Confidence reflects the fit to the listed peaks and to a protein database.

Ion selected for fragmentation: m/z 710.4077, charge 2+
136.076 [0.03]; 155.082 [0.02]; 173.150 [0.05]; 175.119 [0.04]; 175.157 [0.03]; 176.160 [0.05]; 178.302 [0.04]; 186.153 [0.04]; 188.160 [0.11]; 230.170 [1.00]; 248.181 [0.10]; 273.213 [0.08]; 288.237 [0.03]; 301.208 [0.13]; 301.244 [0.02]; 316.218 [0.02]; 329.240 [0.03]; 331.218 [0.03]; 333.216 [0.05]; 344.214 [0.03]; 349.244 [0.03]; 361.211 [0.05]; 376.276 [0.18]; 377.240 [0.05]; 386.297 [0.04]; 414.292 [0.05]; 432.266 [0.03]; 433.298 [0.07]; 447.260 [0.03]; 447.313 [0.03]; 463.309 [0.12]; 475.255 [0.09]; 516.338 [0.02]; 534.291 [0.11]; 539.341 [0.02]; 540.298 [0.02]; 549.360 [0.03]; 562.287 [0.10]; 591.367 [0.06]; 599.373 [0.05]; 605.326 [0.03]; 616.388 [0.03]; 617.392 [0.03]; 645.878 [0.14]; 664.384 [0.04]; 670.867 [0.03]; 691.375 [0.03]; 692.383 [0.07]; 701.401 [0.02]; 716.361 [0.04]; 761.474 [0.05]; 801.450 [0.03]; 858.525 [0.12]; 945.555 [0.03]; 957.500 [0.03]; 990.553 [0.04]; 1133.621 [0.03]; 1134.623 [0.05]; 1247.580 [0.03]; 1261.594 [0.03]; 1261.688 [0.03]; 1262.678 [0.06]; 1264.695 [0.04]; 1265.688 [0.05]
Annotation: intact tag = 230.170, y1 = 376.276, y2 = 463.309, y6 = 858.525, a3 = 534.291, b3 = 562.287, b2 = 475.255, y3 = 591.367, a1 = 333.216, y5 = 761.474, b1 = 361.211, b5 = 716.361, a2 = 447.260, y7 = 945.555, y4-17^2 = 344.214, b7 = 957.500, parent-18^2 = 701.401
Candidate: [TMT6plex]-MNSPGLQSK[TMT6plex]
Confidence in the match: 0.99
Not ruled out: none
Matched intensity: 51% | Bonds covered: 8 of 8 | Protein: Citron Rho-interacting kinase (Cit, P49025) | Position in protein: 1456-1464 | Measured neutral mass: 1418.801 Da

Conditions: Source organism: Mus musculus. Experimental condition: material: spinal cord, Triton X-100 insoluble fraction; extract: 0.5% Triton X-100 insoluble fraction. Cleaved with trypsin. Measured on Orbitrap Fusion Lumos.